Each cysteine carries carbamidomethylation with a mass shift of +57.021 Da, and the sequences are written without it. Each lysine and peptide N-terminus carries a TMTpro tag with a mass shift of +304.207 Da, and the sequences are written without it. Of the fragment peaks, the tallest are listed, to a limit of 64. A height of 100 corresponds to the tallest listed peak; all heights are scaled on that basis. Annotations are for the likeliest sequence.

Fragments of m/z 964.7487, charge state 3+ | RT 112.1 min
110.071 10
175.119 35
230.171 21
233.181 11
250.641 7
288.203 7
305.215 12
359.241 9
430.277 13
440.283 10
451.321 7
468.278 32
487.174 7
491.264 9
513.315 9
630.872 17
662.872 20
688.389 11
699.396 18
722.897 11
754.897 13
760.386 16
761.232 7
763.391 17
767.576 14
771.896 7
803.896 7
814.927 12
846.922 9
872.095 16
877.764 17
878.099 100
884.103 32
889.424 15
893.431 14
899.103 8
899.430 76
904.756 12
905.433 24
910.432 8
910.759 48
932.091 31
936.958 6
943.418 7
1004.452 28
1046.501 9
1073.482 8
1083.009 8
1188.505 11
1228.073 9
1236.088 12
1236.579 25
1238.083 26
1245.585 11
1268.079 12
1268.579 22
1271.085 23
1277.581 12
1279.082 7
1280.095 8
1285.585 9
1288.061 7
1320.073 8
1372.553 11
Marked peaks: 175.119 -> y1 | 288.203 -> y2 | 359.241 -> y3 | 430.277 -> y4 | 763.391 -> y6 | 662.872 -> y8^2 | 468.278 -> b1 | 760.386 -> b3 | 889.424 -> b4 | 1004.452 -> b5 | 513.315 -> y5-CH4SO | 699.396 -> y6-CH4SO | 630.872 -> y8-CH4SO^2 | 754.897 -> y10-H3PO4^2 | 1073.482 -> b6-H3PO4 | 1188.505 -> b7-H3PO4 | 440.283 -> a1 | 932.091 -> precursor-H3PO4^3 | 943.418 -> precursor-CH4SO^3 | 305.215 -> whole tag
Peptide candidates:
1. YYEEDS[Phospho]DS[Phospho]DKEWM[Oxidation]AALR, very strong
Mods: phosphorylation on S6, phosphorylation on S8 and oxidation on M13; Theoretical neutral mass: 2891.2259 Da; Precursor error: -0.6 ppm; Intensity explained: 31%; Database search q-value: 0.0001; Protein match: E3 ubiquitin-protein ligase Praja-1 (Pja1, O55176); Location: 312-328; Neutral mass: 2891.224 Da; Residues whose order the peaks leave open: Y2-E3, S6-D9, K10-E11, W12-M13

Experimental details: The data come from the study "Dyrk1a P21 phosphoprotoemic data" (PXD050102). Organism of origin: Mus musculus. Sample conditions: material: whole brain; time: postnatal day 21; extract: phosphopeptide immunoaffinity enrichment. Proteolytic enzyme: trypsin. Precursors were fragmented using HCD; instrument: Orbitrap Fusion.